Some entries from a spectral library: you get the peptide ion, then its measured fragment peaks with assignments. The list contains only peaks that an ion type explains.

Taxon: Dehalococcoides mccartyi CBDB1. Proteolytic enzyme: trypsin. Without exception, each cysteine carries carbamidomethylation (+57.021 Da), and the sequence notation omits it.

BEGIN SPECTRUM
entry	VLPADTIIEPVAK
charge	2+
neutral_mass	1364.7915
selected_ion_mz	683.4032
m/z,intensité,attribution
130.09,0.012,y1-NH3
141.10,0.060,internal-PA-CO
147.11,0.022,y1
169.10,0.101,internal-PA
185.17,0.214,a2
187.14,0.023,internal-TI-CO
213.16,0.102,b2
215.14,0.021,internal-TI
218.15,0.034,y2
268.17,0.023,internal-PVA
284.12,0.163,internal-PAD
310.21,0.017,b3
385.17,0.076,internal-PADT
414.27,0.151,y4
498.26,0.092,internal-PADTI
543.31,0.071,y5
568.32,0.140,y11-H2O²⁺
577.33,1.000,y11²⁺
597.32,0.014,b6
611.34,0.056,internal-PADTII
633.87,0.038,y12²⁺
656.40,0.292,y6
769.48,0.120,y7
870.53,0.122,y8
985.56,0.249,y9
1056.60,0.145,y10
1153.65,0.365,y11
END SPECTRUM
Confidence in the match: 99%

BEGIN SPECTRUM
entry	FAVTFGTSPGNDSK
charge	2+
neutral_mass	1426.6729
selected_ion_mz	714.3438
m/z,intensité,attribution
191.12,0.206,a2
219.11,0.481,b2
249.12,0.086,internal-TF
318.18,0.149,b3
401.22,0.160,b4-H2O
419.23,0.144,b4
617.29,0.530,y6
704.32,0.244,y7
805.38,0.232,y8
862.39,1.000,y9
1009.46,0.687,y10
1110.51,0.708,y11
1209.57,0.147,y12
END SPECTRUM
Confidence in the match: 99%

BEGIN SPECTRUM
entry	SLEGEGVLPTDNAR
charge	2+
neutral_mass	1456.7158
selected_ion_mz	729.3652
m/z,intensité,attribution
173.13,0.408,a2
201.12,0.156,b2
360.20,0.061,y3
555.24,0.094,b6-H2O
576.28,0.058,y5
654.31,0.108,b7-H2O
672.32,0.094,b7
673.33,1.000,y6
767.39,0.067,b8-H2O
786.41,0.566,y7
885.48,0.149,y8
942.50,0.363,y9
1071.54,0.069,y10
1128.56,0.271,y11
1257.60,0.078,y12
END SPECTRUM
Confidence in the match: 99%

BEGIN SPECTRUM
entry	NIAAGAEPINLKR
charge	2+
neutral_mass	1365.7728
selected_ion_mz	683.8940
m/z,intensité,attribution
175.12,0.063,y1
200.14,0.792,a2
211.11,0.025,b2-NH3
228.13,0.569,b2
271.14,0.021,internal-AAGA
271.18,0.024,a3
282.15,0.024,b3-NH3
299.17,0.479,b3
303.21,0.030,y2
329.15,0.019,internal-AGAE
342.22,0.021,a4
353.18,0.020,b4-NH3
370.21,0.168,b4
410.20,0.037,b5-NH3
416.30,0.021,y3
427.23,0.066,b5
470.27,0.030,a6
481.24,0.045,b6-NH3
498.27,0.076,b6
499.30,0.061,y9²⁺
530.34,0.031,y4
534.81,0.150,y10²⁺
570.33,0.563,y11²⁺
599.32,0.025,a7
610.28,0.049,b7-NH3
626.87,0.056,y12²⁺
627.31,0.094,b7
675.38,0.119,precursor-NH3²⁺
740.48,0.674,y6
869.52,0.297,y7
940.56,0.196,y8
997.58,0.917,y9
1068.62,0.713,y10
1122.64,0.023,y11-NH3
1139.65,1.000,y11
END SPECTRUM
Confidence in the match: 99%

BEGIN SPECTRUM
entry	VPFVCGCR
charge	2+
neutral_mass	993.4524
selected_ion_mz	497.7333
m/z,intensité,attribution
120.08,0.029,immonium F
169.13,0.095,a2
175.12,0.025,y1
197.13,0.089,b2
217.13,0.130,internal-PF-CO
245.13,0.128,internal-PF
344.20,0.113,b3
392.17,0.063,y3
399.67,0.030,y6²⁺
415.27,0.022,a4
443.27,0.026,b4
448.20,1.000,y7²⁺
504.23,0.018,internal-PFVC
535.17,0.018,y4-NH3
552.20,0.314,y4
651.27,0.389,y5
798.34,0.533,y6
895.39,0.238,y7
END SPECTRUM
Confidence in the match: 99%